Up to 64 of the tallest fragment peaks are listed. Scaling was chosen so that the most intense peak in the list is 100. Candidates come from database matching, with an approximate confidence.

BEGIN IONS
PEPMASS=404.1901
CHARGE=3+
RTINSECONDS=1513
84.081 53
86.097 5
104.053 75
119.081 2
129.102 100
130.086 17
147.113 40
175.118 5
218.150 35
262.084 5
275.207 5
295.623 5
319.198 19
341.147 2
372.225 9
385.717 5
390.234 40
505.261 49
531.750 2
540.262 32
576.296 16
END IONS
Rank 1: MKTC[+57.0215]NADATAK
Match probability: 0.98
Modifications: carbamidomethylation on C4
Chemical formula: C47H83N15O18S2
Calculated monoisotopic mass: 1209.5482 Da
Mass error: +0.2 ppm
Share of listed intensity explained: 95%
Cleavages seen: 7 of 10
Protein match: Phosphate starvation-inducible protein, PSIF (PP_4851, Q88DH4)
Position in protein: 41-51
Measured neutral mass: 1209.548 Da
Order taken from the database: K2-N5
Peak labels:
84.081	imm K-NH3
104.053	imm M
129.102	y1-H2O
130.086	y1-NH3
147.113	y1
218.150	y2
262.084	int TC[+57.0215]
319.198	y3
372.225	y4-H2O
390.234	y4
505.261	y5
531.750	y10-NH3++
540.262	y10++
576.296	y6

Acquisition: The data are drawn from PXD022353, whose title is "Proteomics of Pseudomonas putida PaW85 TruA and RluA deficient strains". The biological source of the sample is Pseudomonas putida KT2440. Sample details: strain: PaW85 (KT2440 isogenic); material: whole cells; genotype: wild type; medium: M9 glucose + casamino acids; time: mid-log phase. Cleaved with trypsin. Measurements were performed with LTQ Orbitrap XL as the instrument.